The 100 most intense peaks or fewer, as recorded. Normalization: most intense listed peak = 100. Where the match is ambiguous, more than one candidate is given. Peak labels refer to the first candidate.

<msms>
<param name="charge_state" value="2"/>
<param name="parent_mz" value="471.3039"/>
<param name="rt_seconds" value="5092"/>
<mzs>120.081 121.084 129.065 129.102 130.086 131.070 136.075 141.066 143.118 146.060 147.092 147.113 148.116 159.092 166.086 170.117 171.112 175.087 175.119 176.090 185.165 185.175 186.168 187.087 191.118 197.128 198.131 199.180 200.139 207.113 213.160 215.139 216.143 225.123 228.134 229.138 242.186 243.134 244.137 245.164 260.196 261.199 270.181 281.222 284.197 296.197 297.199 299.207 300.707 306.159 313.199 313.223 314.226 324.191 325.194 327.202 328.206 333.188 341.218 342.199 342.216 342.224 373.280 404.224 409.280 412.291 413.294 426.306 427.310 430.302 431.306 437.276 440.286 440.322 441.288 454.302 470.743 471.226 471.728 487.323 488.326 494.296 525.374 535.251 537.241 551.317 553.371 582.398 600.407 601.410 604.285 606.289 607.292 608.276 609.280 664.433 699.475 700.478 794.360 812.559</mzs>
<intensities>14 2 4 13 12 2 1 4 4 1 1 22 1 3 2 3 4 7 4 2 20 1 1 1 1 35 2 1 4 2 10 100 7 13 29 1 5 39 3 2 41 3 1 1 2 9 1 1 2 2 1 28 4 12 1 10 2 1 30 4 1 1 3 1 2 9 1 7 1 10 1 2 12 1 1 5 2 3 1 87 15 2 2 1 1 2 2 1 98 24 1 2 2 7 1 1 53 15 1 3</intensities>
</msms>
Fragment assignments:
m/z 147.113: y1 +K
m/z 260.196: y2 +I
m/z 373.280: y3 +I
m/z 430.302: y4 +G
m/z 487.323: y5 +G
m/z 600.407: y6 +L
m/z 300.707: y6++
m/z 699.475: y7 +V
m/z 812.559: y8 +L
m/z 243.134: b2 +EL
m/z 342.199: b3 +V
m/z 129.102: y1-H2O
m/z 130.086: y1-NH3
m/z 242.186: y2-H2O
m/z 412.291: y4-H2O
m/z 225.123: b2-H2O
m/z 324.191: b3-H2O
m/z 437.276: b4-H2O
m/z 494.296: b5-H2O
m/z 551.317: b6-H2O
m/z 215.139: a2
m/z 143.118: int LG-CO
m/z 171.112: int LG
m/z 185.165: int LV-CO
m/z 213.160: int LV
m/z 228.134: int LGG
m/z 270.181: int VLG
m/z 284.197: int GII
m/z 327.202: int VLGG
m/z 341.218: int LGGI
m/z 148.116: y1 M+1
m/z 186.168: int LV-CO M+1
m/z 216.143: a2 M+1
m/z 229.138: int LGG M+1
m/z 244.137: b2 M+1
m/z 261.199: y2 M+1
m/z 325.194: b3-H2O M+1
m/z 328.206: int VLGG M+1
m/z 342.224: int LGGI M+1
m/z 413.294: y4-H2O M+1
m/z 431.306: y4 M+1
m/z 488.326: y5 M+1
m/z 601.410: y6 M+1
m/z 700.478: y7 M+1
Peptide matches:
1. ELVLGGIIK | 99%
Chemical formula: C44H80N10O12
Calculated mass: 940.5957 Da
Mass error: -2.6 ppm
Intensity explained: 77%
Bonds covered: 8 of 8
Protein's organism: Marchantia polymorpha
Measured neutral mass: 940.593 Da
Order not shown by the fragments: none

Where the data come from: The material is from Marchantia polymorpha. The digesting enzyme was trypsin. Recorded with HCD fragmentation (instrument: Orbitrap Exploris 480).